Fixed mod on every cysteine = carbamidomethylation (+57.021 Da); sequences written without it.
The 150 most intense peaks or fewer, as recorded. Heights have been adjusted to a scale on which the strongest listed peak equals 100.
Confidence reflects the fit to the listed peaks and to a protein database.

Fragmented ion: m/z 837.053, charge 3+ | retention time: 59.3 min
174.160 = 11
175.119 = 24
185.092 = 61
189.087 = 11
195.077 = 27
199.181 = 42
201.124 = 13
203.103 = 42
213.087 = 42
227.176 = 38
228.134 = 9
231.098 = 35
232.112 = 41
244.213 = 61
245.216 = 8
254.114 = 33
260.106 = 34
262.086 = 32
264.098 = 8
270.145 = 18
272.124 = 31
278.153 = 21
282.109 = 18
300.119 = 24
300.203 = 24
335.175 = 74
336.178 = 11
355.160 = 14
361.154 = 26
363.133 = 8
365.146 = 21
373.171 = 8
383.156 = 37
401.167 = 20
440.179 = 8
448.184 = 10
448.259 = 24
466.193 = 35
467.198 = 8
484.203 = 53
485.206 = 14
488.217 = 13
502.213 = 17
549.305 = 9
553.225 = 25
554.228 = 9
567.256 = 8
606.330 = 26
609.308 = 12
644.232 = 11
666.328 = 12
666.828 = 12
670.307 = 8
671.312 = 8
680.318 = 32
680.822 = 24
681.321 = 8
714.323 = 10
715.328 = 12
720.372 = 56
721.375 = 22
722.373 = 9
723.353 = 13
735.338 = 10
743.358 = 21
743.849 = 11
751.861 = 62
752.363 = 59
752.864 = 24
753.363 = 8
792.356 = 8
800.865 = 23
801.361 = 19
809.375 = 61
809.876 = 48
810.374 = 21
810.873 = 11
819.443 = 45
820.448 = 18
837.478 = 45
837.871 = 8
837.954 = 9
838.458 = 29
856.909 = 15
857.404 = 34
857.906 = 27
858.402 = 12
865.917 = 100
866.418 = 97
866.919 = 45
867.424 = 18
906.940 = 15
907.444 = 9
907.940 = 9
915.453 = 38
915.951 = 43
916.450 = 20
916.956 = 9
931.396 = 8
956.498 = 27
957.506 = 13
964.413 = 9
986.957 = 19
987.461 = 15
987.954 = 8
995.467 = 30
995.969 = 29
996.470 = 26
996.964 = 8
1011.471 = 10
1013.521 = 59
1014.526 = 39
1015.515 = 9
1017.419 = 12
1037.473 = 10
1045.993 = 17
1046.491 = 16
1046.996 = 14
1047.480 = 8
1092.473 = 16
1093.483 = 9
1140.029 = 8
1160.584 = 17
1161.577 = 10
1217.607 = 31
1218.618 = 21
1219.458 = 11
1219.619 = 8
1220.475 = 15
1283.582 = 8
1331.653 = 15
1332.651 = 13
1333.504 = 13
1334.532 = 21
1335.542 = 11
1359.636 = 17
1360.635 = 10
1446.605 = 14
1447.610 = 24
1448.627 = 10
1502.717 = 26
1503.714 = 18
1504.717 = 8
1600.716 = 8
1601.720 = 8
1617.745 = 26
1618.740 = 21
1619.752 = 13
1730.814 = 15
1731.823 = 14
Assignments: 278.153 (y2), 335.175 (y3), 448.259 (y4), 549.305 (y5), 606.330 (y6), 720.372 (y7), 819.443 (y8), 956.498 (y9), 1013.521 (y10), 1160.584 (y11), 1217.607 (y12), 609.308 (y12^2+), 1331.653 (y13), 666.328 (y13^2+), 723.353 (y14^2+), 1502.717 (y15), 751.861 (y15^2+), 1617.745 (y16), 809.375 (y16^2+), 1730.814 (y17), 865.917 (y17^2+), 915.453 (y18^2+), 995.467 (y19^2+), 1045.993 (y20^2+), 1140.029 (y22^2+), 231.098 (b2), 1600.716 (y16-NH3), 800.865 (y16-NH3^2+), 856.909 (y17-H2O^2+), 857.404 (y17-NH3^2+), 906.940 (y18-NH3^2+), 986.957 (y19-NH3^2+), 1037.473 (y20-NH3^2+), 213.087 (b2-H2O), 300.119 (b3-H2O), 401.167 (b4-H2O), 502.213 (b5-H2O), 203.103 (a2), 189.087 (int. TS), 232.112 (int. CV-CO), 260.106 (int. CV), 262.086 (int. TC), 361.154 (int. TCV), 363.133 (int. TTC), 488.217 (int. CVLD), 336.178 (y3 M+1), 666.828 (y13^2+ M+1), 721.375 (y7 M+1), 722.373 (y7 M+2), 752.363 (y15^2+ M+1), 752.864 (y15^2+ M+2), 753.363 (y15^2+ M+3), 801.361 (y16-NH3^2+ M+1), 809.876 (y16^2+ M+1), 810.374 (y16^2+ M+2), 810.873 (y16^2+ M+3), 820.448 (y8 M+1), 857.906 (y17-NH3^2+ M+1), 858.402 (y17-NH3^2+ M+2), 866.418 (y17^2+ M+1), 866.919 (y17^2+ M+2), 867.424 (y17^2+ M+3), 907.444 (y18-NH3^2+ M+1), 907.940 (y18-NH3^2+ M+2), 915.951 (y18^2+ M+1), 916.450 (y18^2+ M+2), 916.956 (y18^2+ M+3), 957.506 (y9 M+1), 987.461 (y19-NH3^2+ M+1), 987.954 (y19-NH3^2+ M+2), 995.969 (y19^2+ M+1), 996.470 (y19^2+ M+2), 996.964 (y19^2+ M+3), 1014.526 (y10 M+1), 1046.491 (y20^2+ M+1), 1046.996 (y20^2+ M+2), 1218.618 (y12 M+1), 1219.619 (y12 M+2), 1332.651 (y13 M+1), 1503.714 (y15 M+1), 1504.717 (y15 M+2), 1601.720 (y16-NH3 M+1), 1618.740 (y16 M+1), 1619.752 (y16 M+2), 1731.823 (y17 M+1)
Peptide: ETSTTCVLDGNNGFGHVNGTIGMK, almost certain, 99%
Modified residues: only the fixed ones
Chemical formula: C103H165N31O38S2
Intensity explained: 64%
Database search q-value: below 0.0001
Organism: Entamoeba histolytica
Neutral mass: 2508.137 Da

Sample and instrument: The sample was prepared from Entamoeba histolytica HM-1:IMSS. The study asks which proteins bind the Rho small GTPase EhRacM, a negative regulator of macropinocytosis in Entamoeba histolytica. HA-tagged EhRacM and an empty HA vector (mock) were expressed in trophozoites, crosslinked, and immunoprecipitated with anti-HA. Three independent co-IP pairs were analysed by shotgun proteomics. The sample: strain: HM-1:IMSS; material: trophozoites; genotype: empty vector (pEhEx-HA mock); treatment: DSP crosslinking; medium: BIS medium; extract: anti-HA co-immunoprecipitation eluate. The proteins had been digested by trypsin. Instrument | Orbitrap Fusion Lumos.